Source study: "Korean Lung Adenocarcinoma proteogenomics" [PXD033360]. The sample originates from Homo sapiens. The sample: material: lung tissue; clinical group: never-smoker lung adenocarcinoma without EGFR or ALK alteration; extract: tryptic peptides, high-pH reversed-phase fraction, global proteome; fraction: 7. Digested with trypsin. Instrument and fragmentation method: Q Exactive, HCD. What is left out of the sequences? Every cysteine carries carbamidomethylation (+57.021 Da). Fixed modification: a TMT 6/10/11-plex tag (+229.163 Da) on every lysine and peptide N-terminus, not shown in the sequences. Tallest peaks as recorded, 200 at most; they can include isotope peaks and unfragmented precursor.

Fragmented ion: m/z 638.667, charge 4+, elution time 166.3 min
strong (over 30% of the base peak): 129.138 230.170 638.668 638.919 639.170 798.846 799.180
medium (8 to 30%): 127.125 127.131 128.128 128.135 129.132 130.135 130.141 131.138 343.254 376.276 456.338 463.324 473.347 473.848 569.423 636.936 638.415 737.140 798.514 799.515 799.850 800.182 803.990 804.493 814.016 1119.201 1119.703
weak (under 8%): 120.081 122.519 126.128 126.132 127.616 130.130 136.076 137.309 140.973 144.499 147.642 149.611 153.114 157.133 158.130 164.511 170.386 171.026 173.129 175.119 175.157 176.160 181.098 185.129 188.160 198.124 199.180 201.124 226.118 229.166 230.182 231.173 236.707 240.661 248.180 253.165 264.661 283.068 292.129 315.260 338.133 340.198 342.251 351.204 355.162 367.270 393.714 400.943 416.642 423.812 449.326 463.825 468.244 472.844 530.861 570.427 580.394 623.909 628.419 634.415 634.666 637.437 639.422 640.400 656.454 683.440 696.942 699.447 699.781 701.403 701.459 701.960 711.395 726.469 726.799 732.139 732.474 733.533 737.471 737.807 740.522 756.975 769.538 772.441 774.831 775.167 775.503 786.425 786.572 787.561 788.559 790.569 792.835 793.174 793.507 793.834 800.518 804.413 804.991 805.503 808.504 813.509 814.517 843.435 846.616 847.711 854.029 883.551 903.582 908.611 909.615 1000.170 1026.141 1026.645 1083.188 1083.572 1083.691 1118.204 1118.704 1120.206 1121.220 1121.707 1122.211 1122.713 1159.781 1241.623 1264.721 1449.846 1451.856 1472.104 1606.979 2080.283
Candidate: ILISLRPQELVDVIKK (confident, 99%)
Modified residues: only the fixed ones
Calculated monoisotopic mass: 2550.6445 Da
Explained intensity: 66%
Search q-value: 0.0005
Protein: Inositol 1,4,5-trisphosphate-gated calcium channel ITPR3 (ITPR3, Q14573)
Protein's organism: Homo sapiens
Neutral mass: 2550.639 Da
Order taken from the database: P7-Q8
Fragment assignments:
126.128 reporter
126.132 reporter
127.125 reporter
127.131 reporter
128.128 reporter
128.135 reporter
129.132 reporter
129.138 reporter
130.130 reporter
130.135 reporter
130.141 reporter
131.138 reporter
173.129 IS-CO internal
198.124 PQ-CO internal
201.124 IS internal
226.118 PQ internal
230.170 cleaved tag
231.173 cleaved tag+i
315.260 a1
343.254 b1
355.162 PQE internal
367.270 y2(2+)
376.276 y1
423.812 y3(2+)
456.338 b2
463.324 b6(2+)
463.825 b6(2+)+i
468.244 PQEL internal
473.347 y4(2+)
473.848 y4(2+)+i
530.861 y5(2+)
569.423 b3
570.427 b3+i
580.394 y6(2+)
628.419 y7-NH3(2+)
634.415 prec-NH3(4+)
634.666 prec-NH3(4+)+i
636.936 y7(2+)
637.437 y7(2+)+i
638.668 prec(4+)
638.919 prec(4+)+i
639.170 prec(4+)+2i
639.422 prec(4+)+3i
640.400 b9(2+)
656.454 b4
696.942 b10(2+)
699.447 y14(3+)
699.781 y14(3+)+i
701.459 y8(2+)
701.960 y8(2+)+i
733.533 y2
737.140 y15(3+)
737.471 y15(3+)+i
737.807 y15(3+)+2i
756.975 y9-NH3(2+)
769.538 b5
803.990 b12(2+)
804.493 b12(2+)+i
804.991 b12(2+)+2i
814.016 y10(2+)
814.517 y10(2+)+i
846.616 y3
883.551 y11-NH3(2+)
908.611 b6-NH3
909.615 b6-NH3+i
1159.781 y6
1606.979 b12